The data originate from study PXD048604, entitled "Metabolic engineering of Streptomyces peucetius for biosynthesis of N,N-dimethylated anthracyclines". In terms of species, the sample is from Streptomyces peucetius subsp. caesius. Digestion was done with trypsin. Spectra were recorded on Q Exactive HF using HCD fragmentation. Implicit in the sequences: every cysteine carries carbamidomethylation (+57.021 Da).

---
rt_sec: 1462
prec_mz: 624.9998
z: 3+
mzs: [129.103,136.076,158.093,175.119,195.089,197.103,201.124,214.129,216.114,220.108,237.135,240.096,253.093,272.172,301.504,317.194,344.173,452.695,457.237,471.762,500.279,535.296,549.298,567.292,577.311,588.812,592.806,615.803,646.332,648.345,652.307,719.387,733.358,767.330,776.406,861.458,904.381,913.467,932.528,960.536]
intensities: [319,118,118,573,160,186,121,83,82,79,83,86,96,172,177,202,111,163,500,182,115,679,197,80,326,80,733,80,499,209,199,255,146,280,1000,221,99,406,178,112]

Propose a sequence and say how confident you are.
GRFVADSKVHGAAPAAYR (0.99)

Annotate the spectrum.
- 175.119: y1
- 577.311: y5
- 648.345: y6
- 719.387: y7
- 776.406: y8
- 913.467: y9
- 457.237: y9²⁺
- 214.129: b2
- 646.332: b6
- 733.358: b7
- 861.458: b8
- 960.536: b9
- 549.298: b10²⁺
- 158.093: y1-NH3
- 197.103: b2-NH3
- 344.173: b3-NH3
- 471.762: b9-H2O²⁺
- 932.528: a9
- 195.089: int(HG)
- 237.135: int(VH)
- 136.076: imm. Y

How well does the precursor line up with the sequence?
The theoretical m/z is 624.9991, which gives an error of +1.1 ppm.

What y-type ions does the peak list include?
y1, y5, y6, y7, y8 and y9.